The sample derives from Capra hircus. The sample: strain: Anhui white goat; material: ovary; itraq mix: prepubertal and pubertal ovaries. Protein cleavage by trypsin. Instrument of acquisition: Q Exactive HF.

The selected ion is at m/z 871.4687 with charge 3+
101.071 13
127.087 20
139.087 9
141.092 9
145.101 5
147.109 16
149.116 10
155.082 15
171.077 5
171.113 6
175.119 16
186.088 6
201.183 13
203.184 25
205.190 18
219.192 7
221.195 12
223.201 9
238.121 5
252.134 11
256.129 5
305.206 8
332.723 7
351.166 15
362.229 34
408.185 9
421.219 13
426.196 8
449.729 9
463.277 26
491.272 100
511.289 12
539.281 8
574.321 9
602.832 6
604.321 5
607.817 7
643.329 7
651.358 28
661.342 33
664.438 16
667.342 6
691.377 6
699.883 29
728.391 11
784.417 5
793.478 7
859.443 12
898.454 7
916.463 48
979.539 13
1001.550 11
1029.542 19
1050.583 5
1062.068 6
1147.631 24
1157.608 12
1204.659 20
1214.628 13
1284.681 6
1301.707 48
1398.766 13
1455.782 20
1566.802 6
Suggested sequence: [iTRAQ8plex]-GEP[Oxidation]GPTGIQGPPGPAGEEGK[iTRAQ8plex]R - 0.90
Mods: an iTRAQ 8-plex tag on the N-terminus, oxidation on P3 and an iTRAQ 8-plex tag on K20
Theoretical neutral mass: 2611.3816 Da
Explained intensity: 76%
Bond coverage: 17 of 20
Residues the ladder does not order: P5-T6, G16-E17, G19-K20
Peak assignments:
101.071 13 Imm-Q
127.087 20 GP-CO internal
139.087 9 unknown
141.092 9 unknown
145.101 5 unknown
147.109 16 unknown
149.116 10 unknown
155.082 15 GP internal
171.077 5 P[Oxidation]G internal
171.113 6 GI internal
175.119 16 y1
186.088 6 QG internal
201.183 13 unknown
203.184 25 unknown
205.190 18 unknown
219.192 7 unknown
221.195 12 unknown
223.201 9 unknown
238.121 5 unknown
252.134 11 GPP internal
256.129 5 GPT internal
305.206 8 unknown
332.723 7 y3++
351.166 15 unknown
362.229 34 b1
408.185 9 unknown
421.219 13 unknown
426.196 8 P[Oxidation]GPTG internal
449.729 9 unknown
463.277 26 a2
491.272 100 b2
511.289 12 unknown
539.281 8 P[Oxidation]GPTGI internal
574.321 9 y8++
602.832 6 y9++
604.321 5 b3
607.817 7 unknown
643.329 7 b4-H2O
651.358 28 y10++
661.342 33 b4
664.438 16 y3
667.342 6 unknown
691.377 6 y11-NH3++
699.883 29 y11++
728.391 11 y12++
784.417 5 unknown
793.478 7 y4
859.443 12 b6
898.454 7 b7-H2O
916.463 48 b7
979.539 13 y6
1001.550 11 a8
1029.542 19 b8
1050.583 5 y7
1062.068 6 unknown
1147.631 24 y8
1157.608 12 b9
1204.659 20 y9
1214.628 13 b10
1284.681 6 y10-NH3
1301.707 48 y10
1398.766 13 y11
1455.782 20 y12
1566.802 6 y13-NH3